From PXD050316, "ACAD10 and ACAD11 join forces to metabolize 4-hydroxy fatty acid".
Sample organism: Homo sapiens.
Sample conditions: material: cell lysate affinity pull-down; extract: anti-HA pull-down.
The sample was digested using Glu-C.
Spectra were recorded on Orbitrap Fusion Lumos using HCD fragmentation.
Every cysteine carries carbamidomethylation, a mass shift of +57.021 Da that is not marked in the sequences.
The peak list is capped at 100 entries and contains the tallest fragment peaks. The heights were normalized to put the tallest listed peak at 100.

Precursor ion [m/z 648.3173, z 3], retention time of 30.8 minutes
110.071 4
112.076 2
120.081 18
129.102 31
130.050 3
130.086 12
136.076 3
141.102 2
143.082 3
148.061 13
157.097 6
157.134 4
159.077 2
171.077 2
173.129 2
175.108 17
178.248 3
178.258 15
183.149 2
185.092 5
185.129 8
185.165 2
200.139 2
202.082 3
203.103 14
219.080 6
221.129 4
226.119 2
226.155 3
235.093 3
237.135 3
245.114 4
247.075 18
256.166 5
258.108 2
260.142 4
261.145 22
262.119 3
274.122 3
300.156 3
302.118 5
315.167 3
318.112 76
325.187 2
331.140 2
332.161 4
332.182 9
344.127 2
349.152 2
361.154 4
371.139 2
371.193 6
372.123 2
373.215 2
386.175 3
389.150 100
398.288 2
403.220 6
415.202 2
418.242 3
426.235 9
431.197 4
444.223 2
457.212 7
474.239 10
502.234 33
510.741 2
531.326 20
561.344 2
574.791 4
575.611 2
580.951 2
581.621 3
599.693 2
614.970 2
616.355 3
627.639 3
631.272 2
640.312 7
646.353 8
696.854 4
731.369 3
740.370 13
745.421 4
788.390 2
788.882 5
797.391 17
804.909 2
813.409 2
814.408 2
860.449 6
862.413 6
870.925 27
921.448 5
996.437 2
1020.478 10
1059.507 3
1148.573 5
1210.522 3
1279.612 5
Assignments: 502.234 is y_8-NH3++, 870.925 is y_14++, 531.326 is y_4, 120.081 is imm(F), 175.108 is a_2, 797.391 is y_13++, 203.103 is b_2, 740.370 is y_12++, 1020.478 is y_8, 646.353 is y_5, 640.312 is y_10++, 860.449 is y_7, 862.413 is y_14-NH3++, 185.092 is b_2-H2O, 1279.612 is y_10, 1148.573 is y_9, 921.448 is y_15++, 788.882 is y_13-NH3++, 745.421 is y_6, 332.161 is b_3-H2O, 696.854 is y_11++, 245.114 is y_2-NH3, 574.791 is y_9++, 731.369 is y_12-H2O++, 315.167 is y_5-NH3++, 418.242 is y_3, 373.215 is y_6++, 349.152 is internal-FNS, 510.741 is y_8++, 331.140 is internal-FNS-H2O, 580.951 is y_14+++, 788.390 is y_13-H2O++, 398.288 is internal-IRK
ID: TTFNSIMKCDVDIRKD
Confidence in the match: 0.99
Other candidates: none
Theoretical neutral mass: 1941.9288 Da; Matched intensity: 35%; Backbone bonds with an ion: 13 of 15; Precursor neutral mass: 1941.930 Da; Cleavage: one end was not made by the enzyme; Residues the ladder does not order: R14-D16